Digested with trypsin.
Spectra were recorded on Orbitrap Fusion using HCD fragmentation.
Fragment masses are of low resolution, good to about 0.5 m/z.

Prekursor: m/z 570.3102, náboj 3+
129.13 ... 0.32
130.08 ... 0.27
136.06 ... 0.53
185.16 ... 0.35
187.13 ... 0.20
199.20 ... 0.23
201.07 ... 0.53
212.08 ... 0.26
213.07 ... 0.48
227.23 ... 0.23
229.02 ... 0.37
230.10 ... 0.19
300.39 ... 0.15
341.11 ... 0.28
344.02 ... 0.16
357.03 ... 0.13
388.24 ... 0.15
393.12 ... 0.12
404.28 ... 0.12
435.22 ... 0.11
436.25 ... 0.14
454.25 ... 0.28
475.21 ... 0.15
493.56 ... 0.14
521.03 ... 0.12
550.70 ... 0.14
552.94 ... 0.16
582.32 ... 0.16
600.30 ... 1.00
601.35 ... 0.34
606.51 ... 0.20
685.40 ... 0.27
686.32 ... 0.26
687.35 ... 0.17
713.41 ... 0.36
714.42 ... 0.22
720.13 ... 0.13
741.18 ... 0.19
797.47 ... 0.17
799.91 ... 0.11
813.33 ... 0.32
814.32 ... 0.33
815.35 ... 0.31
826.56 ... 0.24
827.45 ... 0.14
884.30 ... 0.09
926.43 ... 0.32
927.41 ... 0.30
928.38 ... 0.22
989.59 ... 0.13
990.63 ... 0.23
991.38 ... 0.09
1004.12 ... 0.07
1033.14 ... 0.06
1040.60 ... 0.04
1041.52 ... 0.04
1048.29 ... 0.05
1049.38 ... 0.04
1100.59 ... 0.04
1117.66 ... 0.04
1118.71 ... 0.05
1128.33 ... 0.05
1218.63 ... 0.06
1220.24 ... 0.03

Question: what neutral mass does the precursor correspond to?
It is 1707.909 Da, since (m/z − 1.00728) × 3 gives that value.

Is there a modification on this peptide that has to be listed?
No, nothing to report.

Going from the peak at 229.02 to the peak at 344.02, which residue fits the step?
The gap is 115.00, which matches aspartate (D), residue mass 115.03.

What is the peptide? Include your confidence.
VEDFTQYIIPDKLK (very strong)

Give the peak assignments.
- 600.30: y5
- 201.07: a2
- 136.06: imm. Y
- 229.02: b2
- 713.41: y6
- 601.35: y5 isotope
- 129.13: y1-H2O
- 826.56: y7
- 741.18: y12++
- 344.02: b3
- 582.32: y5-H2O
- 388.24: y3
- 827.45: y7 isotope
- 720.13: b6
- 989.59: y8
- 1218.63: y10
- 1117.66: y9
- 1100.59: y9-NH3

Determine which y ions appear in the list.
y3, y5, y6, y7, y8, y9, y10 and y12.

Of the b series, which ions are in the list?
b2, b3 and b6.

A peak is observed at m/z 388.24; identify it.
The ion y3 gives the peak at m/z 388.24; it corresponds to the last 3 residues (KLK), charge 1+.

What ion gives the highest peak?
The ion y5 gives the peak at m/z 600.30; it corresponds to the last 5 residues (PDKLK), charge 1+.